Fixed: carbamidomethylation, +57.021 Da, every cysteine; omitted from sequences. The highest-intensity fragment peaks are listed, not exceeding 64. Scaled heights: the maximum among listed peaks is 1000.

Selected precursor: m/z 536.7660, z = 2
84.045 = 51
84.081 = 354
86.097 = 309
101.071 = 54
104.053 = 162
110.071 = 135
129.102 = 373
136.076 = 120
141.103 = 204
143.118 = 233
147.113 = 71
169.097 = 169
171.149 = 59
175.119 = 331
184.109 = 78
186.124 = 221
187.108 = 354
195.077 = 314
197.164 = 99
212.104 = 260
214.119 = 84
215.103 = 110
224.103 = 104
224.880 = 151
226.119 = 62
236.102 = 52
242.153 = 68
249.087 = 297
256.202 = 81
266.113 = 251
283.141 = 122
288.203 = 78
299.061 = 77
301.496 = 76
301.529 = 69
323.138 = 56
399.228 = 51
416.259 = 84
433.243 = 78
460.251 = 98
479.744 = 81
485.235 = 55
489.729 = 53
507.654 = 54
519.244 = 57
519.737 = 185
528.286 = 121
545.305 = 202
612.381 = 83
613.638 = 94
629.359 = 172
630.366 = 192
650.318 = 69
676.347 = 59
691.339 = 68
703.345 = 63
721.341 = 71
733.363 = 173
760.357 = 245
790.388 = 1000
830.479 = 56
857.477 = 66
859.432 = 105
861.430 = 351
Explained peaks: 175.119 (y1 +R), 288.203 (y2 +L), 416.259 (y3 +Q), 545.305 (y4 +E), 676.347 (y5 +M), 733.363 (y6 +G), 790.388 (y7 +G), 861.430 (y8 +A), 479.744 (y9^2 +P), 212.104 (b2 +NP), 283.141 (b3 +A), 528.286 (y4-NH3), 195.077 (b2-NH3), 266.113 (b3-NH3), 323.138 (b4-NH3), 184.109 (a2), 141.103 (internal PA-CO), 169.097 (internal PA), 226.119 (internal PAG), 242.153 (internal QL), 84.045 (immonium E-H2O), 86.097 (immonium L/I), 101.071 (immonium Q), 104.053 (immonium M)
Possible identities: {"NPAGGMEQLR": "very strong"}
Chemical formula: C43H73N15O15S
Intensity explained: 48%
Cleavages seen: 9 of 9
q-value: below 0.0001
Observed mass: 1071.517 Da
Residues whose order the peaks leave open: none

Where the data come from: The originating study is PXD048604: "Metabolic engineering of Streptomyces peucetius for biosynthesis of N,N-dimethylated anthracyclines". Organism: Streptomyces peucetius subsp. caesius. Protein cleavage by trypsin. Spectra from Q Exactive HF, fragmentation method HCD.